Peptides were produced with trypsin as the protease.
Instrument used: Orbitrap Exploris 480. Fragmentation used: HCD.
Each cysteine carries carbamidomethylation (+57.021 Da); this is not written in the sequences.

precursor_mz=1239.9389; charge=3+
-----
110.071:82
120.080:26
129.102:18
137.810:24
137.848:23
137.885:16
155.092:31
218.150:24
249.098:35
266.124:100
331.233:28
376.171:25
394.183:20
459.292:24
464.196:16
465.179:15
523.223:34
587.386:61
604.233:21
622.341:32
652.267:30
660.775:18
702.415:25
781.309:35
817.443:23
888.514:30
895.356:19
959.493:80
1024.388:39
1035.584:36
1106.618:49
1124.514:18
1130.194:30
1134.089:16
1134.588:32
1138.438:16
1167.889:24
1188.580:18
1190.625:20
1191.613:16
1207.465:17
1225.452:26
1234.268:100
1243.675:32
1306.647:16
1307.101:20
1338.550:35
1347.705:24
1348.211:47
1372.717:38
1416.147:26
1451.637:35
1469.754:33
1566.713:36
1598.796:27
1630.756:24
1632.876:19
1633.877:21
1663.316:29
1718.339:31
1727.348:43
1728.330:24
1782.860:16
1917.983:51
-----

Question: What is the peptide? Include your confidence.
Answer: HQQEEENEGGSILSGFTLEFLEHAFSVDKQIAK
Conf.: firm, 99%

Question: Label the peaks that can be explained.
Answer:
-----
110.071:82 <immonium H>
120.080:26 <immonium F>
129.102:18 <y1-H2O>
137.810:24 <n/a>
137.848:23 <n/a>
137.885:16 <n/a>
155.092:31 <n/a>
218.150:24 <y2>
249.098:35 <b2-NH3>
266.124:100 <b2>
331.233:28 <y3>
376.171:25 <b3-H2O>
394.183:20 <b3>
459.292:24 <y4>
464.196:16 <n/a>
465.179:15 <n/a>
523.223:34 <b4>
587.386:61 <y5>
604.233:21 <b11-H2O 2+>
622.341:32 <y11 2+>
652.267:30 <b5>
660.775:18 <b12-H2O 2+>
702.415:25 <y6>
781.309:35 <b6>
817.443:23 <n/a>
888.514:30 <y8>
895.356:19 <b7>
959.493:80 <n/a>
1024.388:39 <b8>
1035.584:36 <y9>
1106.618:49 <y10>
1124.514:18 <n/a>
1130.194:30 <n/a>
1134.089:16 <y20 2+>
1134.588:32 <y20 2+ M+1>
1138.438:16 <b10>
1167.889:24 <n/a>
1188.580:18 <n/a>
1190.625:20 <y21 2+>
1191.613:16 <n/a>
1207.465:17 <b11-H2O>
1225.452:26 <n/a>
1234.268:100 <prec-NH3 3+>
1243.675:32 <y11>
1306.647:16 <n/a>
1307.101:20 <n/a>
1338.550:35 <b12>
1347.705:24 <y25 2+>
1348.211:47 <y25 2+ M+1>
1372.717:38 <y12>
1416.147:26 <n/a>
1451.637:35 <b13>
1469.754:33 <n/a>
1566.713:36 <n/a>
1598.796:27 <n/a>
1630.756:24 <n/a>
1632.876:19 <y14>
1633.877:21 <y14 M+1>
1663.316:29 <n/a>
1718.339:31 <y31-NH3 2+>
1727.348:43 <n/a>
1728.330:24 <n/a>
1782.860:16 <n/a>
1917.983:51 <n/a>
-----

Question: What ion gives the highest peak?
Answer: For m/z 266.124, the assignment is b2: the first 2 residues (HQ), charge 1+.